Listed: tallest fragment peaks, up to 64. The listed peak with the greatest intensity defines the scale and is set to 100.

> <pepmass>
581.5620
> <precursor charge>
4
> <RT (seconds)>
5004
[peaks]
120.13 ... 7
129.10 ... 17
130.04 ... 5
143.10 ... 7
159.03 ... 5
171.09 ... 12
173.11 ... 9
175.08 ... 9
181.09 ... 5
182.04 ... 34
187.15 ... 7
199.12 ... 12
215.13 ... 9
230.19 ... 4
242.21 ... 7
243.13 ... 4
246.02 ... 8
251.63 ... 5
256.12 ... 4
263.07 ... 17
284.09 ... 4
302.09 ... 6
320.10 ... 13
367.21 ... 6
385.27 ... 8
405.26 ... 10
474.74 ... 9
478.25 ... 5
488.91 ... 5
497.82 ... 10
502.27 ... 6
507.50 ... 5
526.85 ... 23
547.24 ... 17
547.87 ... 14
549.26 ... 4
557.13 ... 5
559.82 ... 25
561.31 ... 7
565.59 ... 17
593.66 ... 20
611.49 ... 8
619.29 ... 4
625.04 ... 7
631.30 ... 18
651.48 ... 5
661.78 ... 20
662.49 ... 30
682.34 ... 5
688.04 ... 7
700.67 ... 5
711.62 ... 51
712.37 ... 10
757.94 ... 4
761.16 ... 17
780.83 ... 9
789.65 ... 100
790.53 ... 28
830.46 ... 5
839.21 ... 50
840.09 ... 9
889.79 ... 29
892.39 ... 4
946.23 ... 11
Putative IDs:
* DM[Oxidation]GILTVGVVTKPFAFEGNRR (confidence 0.99)
PTMs: oxidation on M2; Chemical formula: C103H167N29O30S; Mass error: +1.5 ppm; Backbone bonds with an ion: 14 of 20; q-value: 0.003
Assignments:
789.65	y14++
711.62	y12++
839.21	y15++
889.79	y16++
559.82	y15+++
526.85	y14+++
661.78	y11++
593.66	y16+++
631.30	y5
263.07	b2
761.16	y13++
547.24	y9++
320.10	b3
946.23	y17++
405.26	a4
474.74	y12+++
175.08	y1
611.49	y10++
120.13	immonium F
502.27	y4
302.09	b3-H2O
251.63	y4++

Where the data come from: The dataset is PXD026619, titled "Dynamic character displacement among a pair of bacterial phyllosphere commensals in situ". Organisms in this study: Rhizobium sp. Leaf68 and Sphingomonas sp. Leaf257. The digest was prepared with trypsin. Data were collected with HCD fragmentation on Orbitrap Fusion. Fragment tolerance: 0.5 m/z.